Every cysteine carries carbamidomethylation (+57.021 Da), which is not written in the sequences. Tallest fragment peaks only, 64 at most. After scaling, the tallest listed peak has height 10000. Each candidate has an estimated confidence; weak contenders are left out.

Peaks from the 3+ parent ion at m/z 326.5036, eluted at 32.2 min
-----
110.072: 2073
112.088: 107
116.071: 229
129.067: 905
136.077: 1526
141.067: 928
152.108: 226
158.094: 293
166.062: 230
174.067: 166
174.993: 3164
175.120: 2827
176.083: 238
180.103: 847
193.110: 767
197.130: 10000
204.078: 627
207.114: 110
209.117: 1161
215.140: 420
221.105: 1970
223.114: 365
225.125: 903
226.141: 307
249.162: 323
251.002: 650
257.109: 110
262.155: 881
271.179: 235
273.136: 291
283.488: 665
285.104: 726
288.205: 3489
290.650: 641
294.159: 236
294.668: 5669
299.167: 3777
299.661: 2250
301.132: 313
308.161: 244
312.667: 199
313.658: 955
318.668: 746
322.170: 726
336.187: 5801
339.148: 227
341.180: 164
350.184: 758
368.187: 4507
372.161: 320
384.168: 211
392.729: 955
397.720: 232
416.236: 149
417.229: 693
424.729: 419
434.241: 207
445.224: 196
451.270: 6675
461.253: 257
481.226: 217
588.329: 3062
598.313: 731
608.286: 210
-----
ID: ELM[+15.9949]HYLR (99%)
PTMs: oxidation on M3
Molecular formula: C43H68N12O12S
Mass error: +9.1 ppm
Matched intensity: 53%
Protein match: Condensin-2 complex subunit D3 (NCAPD3, P42695)
Position in protein: 1222-1228
Interpreted peaks: y(1) 175.120, y(2) 288.205, y(3) 451.270, y(3)(2+) 226.141, y(4) 588.329, y(4)(2+) 294.668, y(5)(2+) 368.187, y(6)(2+) 424.729, y(6)(3+) 283.488, y(1)-NH3 158.094, y(2)-NH3 271.179, y(3)-NH3 434.241, y(5)-CH4SO(2+) 336.187, y(6)-CH4SO(2+) 392.729, b(2)-H2O 225.125, b(3)-H2O 372.161, a(2) 215.140, int. M[+15.9949]H-CO 257.109, int. HY-CO 273.136, int. M[+15.9949]H 285.104, int. HY 301.132, immonium H 110.072, immonium R-NH3 112.088, immonium Y 136.077

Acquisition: The sample analysed here came from Homo sapiens. For digestion, trypsin was used. Precursors were fragmented using HCD.